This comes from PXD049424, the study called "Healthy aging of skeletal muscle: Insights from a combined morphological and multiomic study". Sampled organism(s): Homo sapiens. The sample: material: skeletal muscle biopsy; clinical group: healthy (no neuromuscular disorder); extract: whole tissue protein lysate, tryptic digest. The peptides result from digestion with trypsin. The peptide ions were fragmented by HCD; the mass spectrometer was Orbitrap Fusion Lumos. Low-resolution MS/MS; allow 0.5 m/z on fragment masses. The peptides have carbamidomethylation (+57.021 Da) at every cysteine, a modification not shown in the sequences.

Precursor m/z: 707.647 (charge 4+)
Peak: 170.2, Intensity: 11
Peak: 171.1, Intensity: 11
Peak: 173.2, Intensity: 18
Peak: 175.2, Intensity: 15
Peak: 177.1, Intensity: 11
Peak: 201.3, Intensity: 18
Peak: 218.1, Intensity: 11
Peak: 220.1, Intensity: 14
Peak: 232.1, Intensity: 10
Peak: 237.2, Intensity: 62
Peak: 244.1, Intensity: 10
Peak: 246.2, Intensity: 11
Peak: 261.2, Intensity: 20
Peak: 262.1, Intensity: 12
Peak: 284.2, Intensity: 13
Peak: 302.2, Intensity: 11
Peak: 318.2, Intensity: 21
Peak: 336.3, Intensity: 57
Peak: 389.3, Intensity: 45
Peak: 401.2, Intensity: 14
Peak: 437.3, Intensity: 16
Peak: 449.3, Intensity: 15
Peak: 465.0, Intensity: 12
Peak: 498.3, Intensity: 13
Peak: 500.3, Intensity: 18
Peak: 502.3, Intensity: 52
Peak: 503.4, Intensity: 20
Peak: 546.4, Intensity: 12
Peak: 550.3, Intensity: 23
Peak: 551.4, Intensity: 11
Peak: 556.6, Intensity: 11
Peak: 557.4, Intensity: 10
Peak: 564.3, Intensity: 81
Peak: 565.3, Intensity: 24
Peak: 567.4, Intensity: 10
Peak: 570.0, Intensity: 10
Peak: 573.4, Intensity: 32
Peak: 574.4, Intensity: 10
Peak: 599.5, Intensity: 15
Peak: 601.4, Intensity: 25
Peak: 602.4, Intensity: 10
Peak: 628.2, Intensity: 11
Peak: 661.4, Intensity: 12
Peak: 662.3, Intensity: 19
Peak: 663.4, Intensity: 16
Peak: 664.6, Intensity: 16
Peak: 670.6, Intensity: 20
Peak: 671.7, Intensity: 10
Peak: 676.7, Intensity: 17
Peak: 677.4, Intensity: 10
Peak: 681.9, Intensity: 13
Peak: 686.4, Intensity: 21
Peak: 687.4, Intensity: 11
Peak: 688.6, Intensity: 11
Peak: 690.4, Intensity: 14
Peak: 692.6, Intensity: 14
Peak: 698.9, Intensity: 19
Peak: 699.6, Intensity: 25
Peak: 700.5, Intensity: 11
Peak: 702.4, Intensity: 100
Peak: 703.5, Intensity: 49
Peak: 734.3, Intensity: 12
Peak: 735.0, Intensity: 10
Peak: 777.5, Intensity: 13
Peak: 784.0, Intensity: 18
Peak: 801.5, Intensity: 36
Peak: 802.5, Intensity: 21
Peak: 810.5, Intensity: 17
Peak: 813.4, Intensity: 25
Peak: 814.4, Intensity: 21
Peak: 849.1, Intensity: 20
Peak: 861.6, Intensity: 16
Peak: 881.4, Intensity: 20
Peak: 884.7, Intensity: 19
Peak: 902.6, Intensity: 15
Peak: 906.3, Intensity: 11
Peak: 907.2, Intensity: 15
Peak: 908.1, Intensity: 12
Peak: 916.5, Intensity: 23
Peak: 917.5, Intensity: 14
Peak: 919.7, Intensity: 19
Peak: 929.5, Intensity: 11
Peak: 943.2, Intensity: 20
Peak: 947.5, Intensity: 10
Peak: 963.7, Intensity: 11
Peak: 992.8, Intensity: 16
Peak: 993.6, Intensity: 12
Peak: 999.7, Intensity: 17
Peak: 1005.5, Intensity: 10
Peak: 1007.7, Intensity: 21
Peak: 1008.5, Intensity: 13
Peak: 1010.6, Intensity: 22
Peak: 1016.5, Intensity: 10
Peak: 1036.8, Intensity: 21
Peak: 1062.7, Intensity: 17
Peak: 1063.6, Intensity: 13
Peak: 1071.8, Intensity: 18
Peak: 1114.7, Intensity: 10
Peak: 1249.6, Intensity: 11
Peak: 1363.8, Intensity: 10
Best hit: VHVIDPPKIILDGLDADNTVTVIAGNK, confident, 99%
Mods: none | Elemental formula: C126H211N33O40 | Intensity explained: 41% | Backbone bonds with an ion: 17 of 26 | Protein match: Myosin-binding protein C, slow-type (MYBPC1, Q00872) | Protein's organism: Homo sapiens
Assigned peaks:
b2	237.2
y2-NH3	244.1
y2	261.2
y3	318.2
b3	336.3
y4	389.3
b4	449.3
b9²⁺	500.3
y5	502.3
y5+i	503.4
b5	564.3
b5+i	565.3
y6	601.4
y6+i	602.4
b6	661.4
b13²⁺	699.6
y7	702.4
y7+i	703.5
y8	801.5
y8+i	802.5
b16²⁺	849.1
y9	902.6
b18²⁺	963.7
b9	999.7
y10	1016.5